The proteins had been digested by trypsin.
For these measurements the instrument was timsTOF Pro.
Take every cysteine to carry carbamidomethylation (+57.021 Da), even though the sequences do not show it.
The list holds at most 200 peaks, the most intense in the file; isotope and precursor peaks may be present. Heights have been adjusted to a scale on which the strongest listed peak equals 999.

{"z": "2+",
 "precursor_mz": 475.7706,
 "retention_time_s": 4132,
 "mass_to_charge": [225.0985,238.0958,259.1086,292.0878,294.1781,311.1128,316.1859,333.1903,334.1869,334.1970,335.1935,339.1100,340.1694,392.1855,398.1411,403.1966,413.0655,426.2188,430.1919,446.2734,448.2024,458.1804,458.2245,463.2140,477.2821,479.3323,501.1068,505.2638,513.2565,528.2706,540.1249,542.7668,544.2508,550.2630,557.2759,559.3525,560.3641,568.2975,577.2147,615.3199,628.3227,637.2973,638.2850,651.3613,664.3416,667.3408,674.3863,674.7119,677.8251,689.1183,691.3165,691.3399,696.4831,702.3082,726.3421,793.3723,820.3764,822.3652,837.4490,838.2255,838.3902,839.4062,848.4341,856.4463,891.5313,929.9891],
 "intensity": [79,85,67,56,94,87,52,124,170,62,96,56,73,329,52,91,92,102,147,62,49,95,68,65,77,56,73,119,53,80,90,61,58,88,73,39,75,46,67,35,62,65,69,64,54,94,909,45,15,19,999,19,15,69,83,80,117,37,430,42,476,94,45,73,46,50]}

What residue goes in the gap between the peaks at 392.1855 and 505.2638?
It works out to 113.0783, which fits leucine or isoleucine (L/I) (residue mass 113.0841).

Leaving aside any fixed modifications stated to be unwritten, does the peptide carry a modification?
None.

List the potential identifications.
LYDLIWK
How sure: confident, 98%

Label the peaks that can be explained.
333.1903 y2+
446.2734 y3+
559.3525 y4+
674.3863 y5+
837.4490 y6+
392.1855 b3+
505.2638 b4+
334.1970 y2+ isotope

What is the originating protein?
DNA topoisomerase 1 (topA, A0A1M5FPT6), residues 358 to 364.

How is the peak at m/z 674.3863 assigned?
That peak, m/z 674.3863, is y5+: the last 5 residues (DLIWK), charge 1+.

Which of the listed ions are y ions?
y2, y3, y4, y5 and y6.